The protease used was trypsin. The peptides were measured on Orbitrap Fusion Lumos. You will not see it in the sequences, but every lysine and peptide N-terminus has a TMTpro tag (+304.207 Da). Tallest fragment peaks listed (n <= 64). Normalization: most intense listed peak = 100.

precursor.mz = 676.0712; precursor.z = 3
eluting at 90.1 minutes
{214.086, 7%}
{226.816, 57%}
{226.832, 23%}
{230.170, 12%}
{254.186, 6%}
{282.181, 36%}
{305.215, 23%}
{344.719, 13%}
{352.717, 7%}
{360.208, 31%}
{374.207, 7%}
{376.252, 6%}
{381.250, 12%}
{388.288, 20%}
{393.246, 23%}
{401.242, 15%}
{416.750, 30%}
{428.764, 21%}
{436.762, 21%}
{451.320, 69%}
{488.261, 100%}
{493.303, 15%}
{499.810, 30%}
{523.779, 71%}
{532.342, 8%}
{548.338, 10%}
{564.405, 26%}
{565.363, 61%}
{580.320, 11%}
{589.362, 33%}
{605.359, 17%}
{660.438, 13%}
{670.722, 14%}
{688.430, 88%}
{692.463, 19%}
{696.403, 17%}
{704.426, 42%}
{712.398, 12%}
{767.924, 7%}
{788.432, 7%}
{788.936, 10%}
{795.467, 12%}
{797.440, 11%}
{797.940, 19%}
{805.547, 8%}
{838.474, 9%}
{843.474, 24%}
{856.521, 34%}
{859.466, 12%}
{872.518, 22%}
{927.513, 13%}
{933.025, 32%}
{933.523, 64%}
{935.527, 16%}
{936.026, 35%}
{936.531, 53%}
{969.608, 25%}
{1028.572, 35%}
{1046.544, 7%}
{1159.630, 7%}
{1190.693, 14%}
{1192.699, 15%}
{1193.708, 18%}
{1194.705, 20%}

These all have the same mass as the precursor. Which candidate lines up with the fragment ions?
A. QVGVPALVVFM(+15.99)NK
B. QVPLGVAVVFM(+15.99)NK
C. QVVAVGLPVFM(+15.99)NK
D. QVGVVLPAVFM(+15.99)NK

Option A. Counting the matched b and y ions gives 9 for A, 6 for B, 5 for C and 7 for D.

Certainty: firm
Peak identities: 282.181: int. PAL, 305.215: cleaved tag, 381.250: int. VPAL, 451.320: y1, 532.342: b2, 548.338: y2-NH3, 565.363: y2, 589.362: b3, 660.438: a4, 688.430: b4, 712.398: y3, 795.467: y4-CH4SO, 856.521: b6, 859.466: y4, 969.608: b7